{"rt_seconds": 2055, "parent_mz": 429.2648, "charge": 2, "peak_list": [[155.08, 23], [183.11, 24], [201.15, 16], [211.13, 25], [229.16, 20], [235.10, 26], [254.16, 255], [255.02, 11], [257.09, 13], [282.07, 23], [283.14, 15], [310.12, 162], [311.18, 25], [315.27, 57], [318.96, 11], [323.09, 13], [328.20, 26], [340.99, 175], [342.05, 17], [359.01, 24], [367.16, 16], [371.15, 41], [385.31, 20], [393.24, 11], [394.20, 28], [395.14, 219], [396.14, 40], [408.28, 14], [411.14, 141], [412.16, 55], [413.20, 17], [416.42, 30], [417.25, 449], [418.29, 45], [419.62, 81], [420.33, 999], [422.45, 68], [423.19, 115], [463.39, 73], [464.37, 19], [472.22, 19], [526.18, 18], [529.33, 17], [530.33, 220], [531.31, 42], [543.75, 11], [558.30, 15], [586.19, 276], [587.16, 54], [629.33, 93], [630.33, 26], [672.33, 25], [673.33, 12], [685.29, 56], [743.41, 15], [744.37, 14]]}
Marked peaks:
mz,ion
155.08,y1
254.16,y2
417.25,y3
530.33,y4
629.33,y5
315.27,y5^2
328.20,b3
211.13,b2-H2O
310.12,b3-H2O
423.19,b4-H2O
586.19,b5-H2O
685.29,b6-H2O
420.33,p-H2O^2
418.29,y3 isotope
531.31,y4 isotope
587.16,b5-H2O isotope
630.33,y5 isotope
ID: EVVLYVK[+8.0142] (confidence 99%)
Mods: a heavy SILAC label on K7 | Molecular formula: C35[13C]6H68N6[15N]2O11 | Explained intensity: 67% | Backbone bonds with an ion: 5 of 6 | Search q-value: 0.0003 | Protein: eIF5-mimic protein 1 (BZW2, Q9Y6E2) | Order not fixed by the main ion series: E1-V2

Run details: The sample was obtained from Homo sapiens. Conditions of this sample: strain: HEK293; material: cells; genotype: stable BZW2 expression; extract: anti-FLAG immunoprecipitation. The digest was prepared with trypsin. Mass spectrometer Orbitrap Fusion, fragmentation CID. Fragment m/z values are accurate only to about 0.5.